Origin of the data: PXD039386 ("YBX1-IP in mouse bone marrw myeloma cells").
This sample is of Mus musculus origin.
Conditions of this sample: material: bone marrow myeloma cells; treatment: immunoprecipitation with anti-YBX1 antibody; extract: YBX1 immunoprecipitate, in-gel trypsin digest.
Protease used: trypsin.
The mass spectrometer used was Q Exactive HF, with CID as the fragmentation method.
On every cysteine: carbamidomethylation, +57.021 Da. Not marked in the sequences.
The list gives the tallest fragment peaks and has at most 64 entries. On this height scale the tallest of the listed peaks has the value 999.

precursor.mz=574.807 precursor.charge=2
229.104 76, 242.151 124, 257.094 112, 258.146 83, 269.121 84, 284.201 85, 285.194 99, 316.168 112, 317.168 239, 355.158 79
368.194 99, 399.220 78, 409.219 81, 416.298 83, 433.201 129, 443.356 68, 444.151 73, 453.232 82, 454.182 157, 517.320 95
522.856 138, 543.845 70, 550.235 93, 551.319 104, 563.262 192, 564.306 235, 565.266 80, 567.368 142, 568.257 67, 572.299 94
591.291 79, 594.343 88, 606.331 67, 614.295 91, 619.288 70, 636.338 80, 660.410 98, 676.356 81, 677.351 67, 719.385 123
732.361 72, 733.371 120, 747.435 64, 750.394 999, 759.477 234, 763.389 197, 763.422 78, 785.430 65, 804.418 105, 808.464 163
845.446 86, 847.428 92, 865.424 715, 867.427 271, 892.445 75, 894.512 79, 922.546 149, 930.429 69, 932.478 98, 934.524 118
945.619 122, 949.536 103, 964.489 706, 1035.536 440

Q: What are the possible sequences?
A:
#1 LAVDWFLER (prob. 99%)

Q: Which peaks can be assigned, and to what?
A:
- 564.306: y_4
- 750.394: y_5
- 865.424: y_6
- 964.489: y_7
- 1035.536: y_8
- 284.201: b_3
- 399.220: b_4
- 732.361: b_6
- 845.446: b_7
- 733.371: y_5-NH3

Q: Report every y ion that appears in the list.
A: y4, y5, y6, y7 and y8.